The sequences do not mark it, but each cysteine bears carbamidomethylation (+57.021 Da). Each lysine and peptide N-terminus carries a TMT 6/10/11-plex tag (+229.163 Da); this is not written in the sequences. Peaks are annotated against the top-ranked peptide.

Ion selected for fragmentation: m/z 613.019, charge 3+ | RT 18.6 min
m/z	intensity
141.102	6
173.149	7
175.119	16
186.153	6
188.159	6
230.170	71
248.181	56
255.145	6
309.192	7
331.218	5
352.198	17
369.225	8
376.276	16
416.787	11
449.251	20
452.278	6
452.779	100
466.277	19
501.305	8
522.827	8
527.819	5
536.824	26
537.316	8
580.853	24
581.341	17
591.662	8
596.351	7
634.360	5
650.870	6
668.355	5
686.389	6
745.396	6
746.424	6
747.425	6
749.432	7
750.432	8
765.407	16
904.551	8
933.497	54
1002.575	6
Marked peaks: 175.119 = y1, 369.225 = y3, 466.277 = y4, 537.316 = y5, 668.355 = y6, 765.407 = y7, 933.497 = y9, 331.218 = b1, 904.551 = b4, 452.779 = b4++, 501.305 = b5++, 536.824 = b6++, 650.870 = b8++, 686.389 = b9++, 255.145 = y2-NH3, 352.198 = y3-NH3, 449.251 = y4-NH3, 527.819 = b6-H2O++, 230.170 = cleaved tag
Match: TKTDPAPMAPPPR [0.99]
Modifications: only the fixed ones; Calculated monoisotopic mass: 1836.0333 Da; Intensity explained: 64%; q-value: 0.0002; Species: Rattus norvegicus; Order taken from the database: K2-D4

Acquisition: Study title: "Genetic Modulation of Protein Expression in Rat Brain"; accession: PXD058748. The origin of the sample is Rattus norvegicus. Enzymatic digestion was performed using trypsin. The spectra come from Orbitrap Fusion, and fragmentation was by HCD.